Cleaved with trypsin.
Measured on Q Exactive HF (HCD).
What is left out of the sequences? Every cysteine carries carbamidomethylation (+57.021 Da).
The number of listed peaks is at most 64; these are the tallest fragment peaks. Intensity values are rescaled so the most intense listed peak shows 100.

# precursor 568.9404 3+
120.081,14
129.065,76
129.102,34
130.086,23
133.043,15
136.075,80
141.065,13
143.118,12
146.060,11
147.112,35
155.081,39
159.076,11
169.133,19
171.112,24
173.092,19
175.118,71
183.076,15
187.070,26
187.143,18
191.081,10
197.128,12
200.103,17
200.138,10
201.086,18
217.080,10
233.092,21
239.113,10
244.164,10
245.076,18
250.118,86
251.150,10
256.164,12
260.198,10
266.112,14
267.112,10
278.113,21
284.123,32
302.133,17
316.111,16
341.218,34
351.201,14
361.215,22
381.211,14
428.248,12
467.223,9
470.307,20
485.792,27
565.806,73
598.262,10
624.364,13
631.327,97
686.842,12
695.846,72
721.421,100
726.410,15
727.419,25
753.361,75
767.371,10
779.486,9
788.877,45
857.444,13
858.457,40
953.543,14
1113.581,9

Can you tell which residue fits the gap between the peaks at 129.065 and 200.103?
The difference is 71.038, which corresponds to alanine (A), residue mass 71.037.

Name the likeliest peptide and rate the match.
- GAADEMCSSGLRPVVR - firm, 99%

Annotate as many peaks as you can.
175.118 y1 | 470.307 y4 | 485.792 y9++ | 565.806 y10++ | 631.327 y11++ | 695.846 y12++ | 753.361 y13++ | 788.877 y14++ | 129.065 b2 | 200.103 b3 | 779.486 y7-NH3 | 953.543 y9-NH3 | 1113.581 y10-NH3 | 686.842 y12-H2O++ | 316.111 internal-ADE | 133.043 imm(C(cam))

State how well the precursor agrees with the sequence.
A theoretical m/z of 568.9434 puts the error at -5.2 ppm.

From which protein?
Dual E2 ubiquitin-conjugating enzyme/E3 ubiquitin-protein ligase BIRC6 (Birc6, O88738), residues 1235 to 1250.

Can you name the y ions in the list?
y1, y4, y9, y10, y11, y12, y13 and y14.